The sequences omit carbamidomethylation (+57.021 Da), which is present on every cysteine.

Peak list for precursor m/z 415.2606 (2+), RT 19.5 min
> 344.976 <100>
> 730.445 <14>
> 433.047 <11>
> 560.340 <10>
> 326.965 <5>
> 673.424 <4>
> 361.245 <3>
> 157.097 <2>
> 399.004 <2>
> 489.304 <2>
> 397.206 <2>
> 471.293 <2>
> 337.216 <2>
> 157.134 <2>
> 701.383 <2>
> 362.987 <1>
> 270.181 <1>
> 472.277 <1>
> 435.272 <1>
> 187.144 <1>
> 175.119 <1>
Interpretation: VGLAQK(hib)K
P(correct): 0.85
Molecular formula: C37H68N10O11
Theoretical neutral mass: 828.5069 Da
Precursor error: -0.3 ppm
Precursor neutral mass: 828.507 Da
Interpreted peaks: y2 361.245, y3 489.304, y4 560.340, y5 673.424, y5^2 337.216, y6 730.445, b2 157.097, b3 270.181, y3-H2O 471.293, y3-NH3 472.277

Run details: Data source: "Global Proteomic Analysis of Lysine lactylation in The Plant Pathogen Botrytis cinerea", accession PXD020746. Sample conditions: organism: Botrytis cinerea; strain: B05.10; material: mycelium; genotype: wild type; medium: YEPD; extract: anti-lactyllysine enriched tryptic peptides. Digestion of the proteins employed trypsin. Instrument: Q Exactive HF; fragmentation: HCD.